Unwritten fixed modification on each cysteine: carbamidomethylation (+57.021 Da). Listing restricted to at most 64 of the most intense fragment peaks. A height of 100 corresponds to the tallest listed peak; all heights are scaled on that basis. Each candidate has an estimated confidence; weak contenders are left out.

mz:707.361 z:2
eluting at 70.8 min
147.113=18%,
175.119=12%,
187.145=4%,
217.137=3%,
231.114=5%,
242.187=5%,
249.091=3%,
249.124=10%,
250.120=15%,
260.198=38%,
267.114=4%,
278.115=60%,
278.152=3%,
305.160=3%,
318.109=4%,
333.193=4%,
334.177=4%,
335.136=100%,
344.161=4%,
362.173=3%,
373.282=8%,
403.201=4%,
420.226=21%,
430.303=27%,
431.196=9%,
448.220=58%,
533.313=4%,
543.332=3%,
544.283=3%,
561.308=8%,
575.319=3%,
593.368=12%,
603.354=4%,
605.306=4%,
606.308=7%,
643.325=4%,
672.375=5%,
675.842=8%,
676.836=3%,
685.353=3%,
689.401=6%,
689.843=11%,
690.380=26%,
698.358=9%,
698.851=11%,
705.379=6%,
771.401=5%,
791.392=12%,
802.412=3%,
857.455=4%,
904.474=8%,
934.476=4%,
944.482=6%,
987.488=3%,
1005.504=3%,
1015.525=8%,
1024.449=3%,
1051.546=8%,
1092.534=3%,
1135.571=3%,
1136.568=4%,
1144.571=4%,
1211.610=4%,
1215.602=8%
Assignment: [+42.0106]-RAEASTLYASFR (prob. 80%); else none of these (prob. 20%)
What each peak is: 420.226 (y7-H2O^2) | 175.119 (y1) | 698.851 (prec-NH3^2) | 698.358 (prec-H2O^2) | 1215.602 (y11) | 1015.525 (y9) | 944.482 (y8) | 771.401 (b7) | 643.325 (y5) | 1144.571 (y10) | 934.476 (b8) | 857.455 (y7) | 987.488 (b9-H2O) | 1005.504 (b9) | 1092.534 (b10) | 305.160 (y2-NH3)

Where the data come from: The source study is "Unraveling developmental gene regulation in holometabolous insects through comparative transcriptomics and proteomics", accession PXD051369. Sample: Bombyx mori. Sample conditions: material: whole animal; time: pupa, day 3 post-pupation; stage: pupa. Digestion: trypsin. Peptides were fragmented with HCD and the spectra were recorded on Orbitrap Exploris 480.